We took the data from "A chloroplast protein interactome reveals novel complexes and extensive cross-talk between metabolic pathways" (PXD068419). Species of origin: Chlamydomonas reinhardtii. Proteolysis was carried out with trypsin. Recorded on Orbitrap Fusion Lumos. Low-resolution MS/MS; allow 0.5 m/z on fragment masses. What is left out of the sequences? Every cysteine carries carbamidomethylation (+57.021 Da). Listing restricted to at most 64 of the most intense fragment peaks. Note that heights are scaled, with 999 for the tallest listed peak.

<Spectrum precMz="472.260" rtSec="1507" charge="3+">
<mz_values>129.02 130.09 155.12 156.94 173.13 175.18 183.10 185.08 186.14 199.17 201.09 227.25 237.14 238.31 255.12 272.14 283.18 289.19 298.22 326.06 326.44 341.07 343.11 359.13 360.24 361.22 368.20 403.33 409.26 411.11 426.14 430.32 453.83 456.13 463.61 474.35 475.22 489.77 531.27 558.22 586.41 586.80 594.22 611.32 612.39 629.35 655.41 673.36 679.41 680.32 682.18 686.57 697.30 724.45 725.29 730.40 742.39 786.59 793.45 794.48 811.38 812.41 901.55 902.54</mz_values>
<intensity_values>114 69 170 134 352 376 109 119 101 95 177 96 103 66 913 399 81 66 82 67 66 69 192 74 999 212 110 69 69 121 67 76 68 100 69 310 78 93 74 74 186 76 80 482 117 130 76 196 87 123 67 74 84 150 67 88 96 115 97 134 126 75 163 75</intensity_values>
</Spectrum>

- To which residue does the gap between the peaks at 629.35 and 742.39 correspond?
  It works out to 113.04, which fits leucine or isoleucine (L/I) (residue mass 113.08).

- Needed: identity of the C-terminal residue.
  It is arginine (R).

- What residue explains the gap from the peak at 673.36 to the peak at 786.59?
  The residue mass of leucine or isoleucine (L/I) is 113.08, which matches the gap of 113.23.

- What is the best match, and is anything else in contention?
  EAANKDLSLIANR
Chance of being right: 0.99

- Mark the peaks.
  360.24 = y3 | 611.32 = b6-H2O | 272.14 = b3 | 175.18 = y1 | 173.13 = a2 | 361.22 = y3 M+1 | 673.36 = y6 | 586.41 = y5 | 201.09 = b2 | 901.55 = y8 | 724.45 = b7-H2O | 629.35 = b6 | 612.39 = b6-H2O M+1 | 786.59 = y7 | 368.20 = b4-H2O | 183.10 = b2-H2O | 237.14 = y4 2+ | 742.39 = b7 | 655.41 = y6-H2O | 902.54 = y8 M+1 | 725.29 = b7-H2O M+1 | 289.19 = y2

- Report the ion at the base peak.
  It is y3 at m/z 360.24: the last 3 residues (ANR), charge 1+.

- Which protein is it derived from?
  Galactose oxidase-like Early set domain-containing protein (CHLRE_17g732350v5, A0A2K3CR29), residues 816 to 828.

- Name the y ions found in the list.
  y1, y2, y3, y4, y5, y6, y7 and y8.